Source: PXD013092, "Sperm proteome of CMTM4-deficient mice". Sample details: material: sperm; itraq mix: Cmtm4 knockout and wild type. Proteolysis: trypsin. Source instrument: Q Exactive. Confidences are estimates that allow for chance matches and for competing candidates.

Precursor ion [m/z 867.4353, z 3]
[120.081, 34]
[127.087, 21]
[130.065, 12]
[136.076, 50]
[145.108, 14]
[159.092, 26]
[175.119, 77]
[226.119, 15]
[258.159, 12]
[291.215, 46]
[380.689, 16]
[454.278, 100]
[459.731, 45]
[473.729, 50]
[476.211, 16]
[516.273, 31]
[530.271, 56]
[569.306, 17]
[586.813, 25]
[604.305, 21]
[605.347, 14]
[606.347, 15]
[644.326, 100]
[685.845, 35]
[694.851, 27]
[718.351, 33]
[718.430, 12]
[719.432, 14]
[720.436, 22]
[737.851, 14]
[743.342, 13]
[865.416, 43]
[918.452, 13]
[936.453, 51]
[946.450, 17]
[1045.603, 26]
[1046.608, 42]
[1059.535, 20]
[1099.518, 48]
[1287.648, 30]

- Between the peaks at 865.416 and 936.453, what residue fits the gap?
  That is a gap of 71.037, so it matches alanine (A) (residue mass 71.037).

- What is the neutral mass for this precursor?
  Taking the proton mass 1.00728 off the m/z and then multiplying by 3 gives 2599.284 Da.

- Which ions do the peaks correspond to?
  y1 +R 175.119
y6 604.305
y7 +N 718.351
y8 +F 865.416
y9 +A 936.453
y10 +Y 1099.518
b3 +[+144.1021]-DTD 476.211
b5 2+ +RQ 380.689
b6 +W 946.450
b6 2+ 473.729
b7 +L 1059.535
b7 2+ 530.271
b8 2+ +I 586.813
b9 +D 1287.648
b9 2+ 644.326
b10 2+ +T 694.851
y9-H2O 918.452
b5-NH3 743.342
b10-H2O 2+ 685.845
imm. F 120.081
imm. Y 136.076
imm. W 159.092
whole tag 145.108

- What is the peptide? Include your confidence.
  1) [+144.1021]-DTDRQWLIDTLYAFNSGAVDR, probability 99%

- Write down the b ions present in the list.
  b3, b5, b6, b7, b8, b9 and b10.

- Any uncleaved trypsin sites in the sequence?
  1 skipped, after R4.

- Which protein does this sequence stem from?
  26S proteasome non-ATPase regulatory subunit 13 (Psmd13, Q9WVJ2), residues 227 to 247.